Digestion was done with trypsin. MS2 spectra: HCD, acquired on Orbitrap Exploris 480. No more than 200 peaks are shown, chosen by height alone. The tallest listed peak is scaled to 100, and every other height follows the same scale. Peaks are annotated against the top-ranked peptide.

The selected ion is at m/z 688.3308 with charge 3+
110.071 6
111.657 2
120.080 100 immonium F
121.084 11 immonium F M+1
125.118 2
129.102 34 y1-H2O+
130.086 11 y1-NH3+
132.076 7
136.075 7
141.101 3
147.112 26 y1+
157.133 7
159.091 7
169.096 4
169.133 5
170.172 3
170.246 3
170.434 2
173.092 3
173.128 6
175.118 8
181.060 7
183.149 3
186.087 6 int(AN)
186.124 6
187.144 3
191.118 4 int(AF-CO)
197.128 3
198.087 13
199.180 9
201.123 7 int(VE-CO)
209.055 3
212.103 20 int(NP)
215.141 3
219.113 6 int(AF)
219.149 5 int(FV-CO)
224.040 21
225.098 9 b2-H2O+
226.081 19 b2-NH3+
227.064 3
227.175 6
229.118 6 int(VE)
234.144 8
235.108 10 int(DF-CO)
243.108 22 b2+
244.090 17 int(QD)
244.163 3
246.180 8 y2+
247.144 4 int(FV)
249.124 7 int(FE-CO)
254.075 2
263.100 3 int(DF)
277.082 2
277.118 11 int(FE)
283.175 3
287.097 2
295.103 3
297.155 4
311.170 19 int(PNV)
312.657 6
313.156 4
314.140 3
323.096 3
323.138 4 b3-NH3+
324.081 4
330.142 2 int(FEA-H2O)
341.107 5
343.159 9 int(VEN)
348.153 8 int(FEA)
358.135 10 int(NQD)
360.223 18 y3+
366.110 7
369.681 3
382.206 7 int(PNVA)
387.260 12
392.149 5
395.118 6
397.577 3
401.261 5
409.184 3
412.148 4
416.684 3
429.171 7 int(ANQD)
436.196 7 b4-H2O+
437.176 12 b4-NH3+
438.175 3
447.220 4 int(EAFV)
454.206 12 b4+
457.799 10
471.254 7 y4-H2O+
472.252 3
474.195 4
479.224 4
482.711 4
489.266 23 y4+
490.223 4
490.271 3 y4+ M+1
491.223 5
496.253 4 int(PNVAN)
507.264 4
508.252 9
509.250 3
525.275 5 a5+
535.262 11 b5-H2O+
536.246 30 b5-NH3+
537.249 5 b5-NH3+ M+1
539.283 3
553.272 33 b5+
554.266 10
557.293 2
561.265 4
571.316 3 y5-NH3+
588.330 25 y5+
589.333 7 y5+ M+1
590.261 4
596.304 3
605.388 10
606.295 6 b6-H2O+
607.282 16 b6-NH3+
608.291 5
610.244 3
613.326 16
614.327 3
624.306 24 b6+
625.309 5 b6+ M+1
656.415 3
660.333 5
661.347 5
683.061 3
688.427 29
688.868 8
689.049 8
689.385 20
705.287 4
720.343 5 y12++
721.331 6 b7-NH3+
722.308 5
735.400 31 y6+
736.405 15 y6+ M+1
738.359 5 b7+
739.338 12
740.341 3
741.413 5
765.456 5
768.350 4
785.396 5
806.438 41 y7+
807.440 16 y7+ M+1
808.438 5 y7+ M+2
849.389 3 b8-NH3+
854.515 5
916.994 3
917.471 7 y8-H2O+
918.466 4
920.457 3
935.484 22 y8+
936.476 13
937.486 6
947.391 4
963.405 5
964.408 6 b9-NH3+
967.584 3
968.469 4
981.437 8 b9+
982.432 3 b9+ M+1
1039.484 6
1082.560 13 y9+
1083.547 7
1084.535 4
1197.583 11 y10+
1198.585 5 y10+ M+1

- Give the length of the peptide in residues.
  18 residues.

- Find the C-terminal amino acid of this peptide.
  That is lysine (K).

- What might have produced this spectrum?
  1. QNPNVANQDFEAFVENVK, 99%

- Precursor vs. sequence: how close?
  The m/z should be 688.3325 in theory, so the error is -2.4 ppm.

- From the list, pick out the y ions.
  y1, y2, y3, y4, y5, y6, y7, y8, y9, y10 and y12.

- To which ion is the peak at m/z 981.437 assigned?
  The ion b9+ gives the peak at m/z 981.437; it corresponds to the first 9 residues (QNPNVANQD), charge 1+.